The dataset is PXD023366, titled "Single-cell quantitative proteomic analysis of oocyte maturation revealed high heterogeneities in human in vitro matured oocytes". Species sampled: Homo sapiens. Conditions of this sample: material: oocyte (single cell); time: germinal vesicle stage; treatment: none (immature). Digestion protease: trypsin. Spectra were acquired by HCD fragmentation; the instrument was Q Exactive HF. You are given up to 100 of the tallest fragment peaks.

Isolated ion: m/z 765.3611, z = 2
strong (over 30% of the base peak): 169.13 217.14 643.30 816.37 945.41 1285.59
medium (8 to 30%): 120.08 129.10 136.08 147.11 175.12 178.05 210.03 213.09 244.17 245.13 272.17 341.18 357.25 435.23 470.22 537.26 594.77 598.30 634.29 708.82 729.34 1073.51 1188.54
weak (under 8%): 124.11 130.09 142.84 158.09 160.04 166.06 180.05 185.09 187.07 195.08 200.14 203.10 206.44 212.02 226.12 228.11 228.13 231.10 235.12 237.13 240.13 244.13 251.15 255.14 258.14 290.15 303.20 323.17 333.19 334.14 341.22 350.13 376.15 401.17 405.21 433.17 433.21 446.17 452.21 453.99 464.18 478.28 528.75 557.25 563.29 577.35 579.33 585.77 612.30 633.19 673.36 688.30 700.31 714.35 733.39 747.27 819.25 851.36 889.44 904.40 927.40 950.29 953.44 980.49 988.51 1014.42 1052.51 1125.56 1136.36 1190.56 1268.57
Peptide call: LMPDKESMYYPR [0.99]
PTMs: none
Elemental formula: C68H104N16O20S2
Monoisotopic mass: 1528.7054 Da
Bond coverage: 11 of 11
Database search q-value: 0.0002
Protein match: Ganglioside-induced differentiation-associated protein 1 (GDAP1, Q8TB36)
Protein positions: 109-120
Stretches of unproven order: none
Peak identities: 136.08 [imm(Y)] | 158.09 [y1-NH3] | 175.12 [y1] | 185.09 [int(PD-CO)] | 213.09 [int(PD)] | 217.14 [a2] | 240.13 [int(KE-H2O)] | 244.13 [int(DK)] | 245.13 [b2] | 255.14 [y2-NH3] | 258.14 [int(KE)] | 272.17 [y2] | 341.18 [int(PDK)] | 435.23 [y3] | 470.22 [int(PDKE)] | 528.75 [y8-NH3^2] | 537.26 [y8^2] | 557.25 [int(PDKES)] | 585.77 [y9-H2O^2] | 594.77 [y9^2] | 598.30 [y4] | 634.29 [y10-H2O^2] | 643.30 [y10^2] | 688.30 [int(PDKESM)] | 700.31 [y11-NH3^2] | 708.82 [y11^2] | 714.35 [b6] | 729.34 [y5] | 816.37 [y6] | 927.40 [y7-H2O] | 945.41 [y7] | 1073.51 [y8] | 1188.54 [y9] | 1268.57 [y10-NH3] | 1285.59 [y10]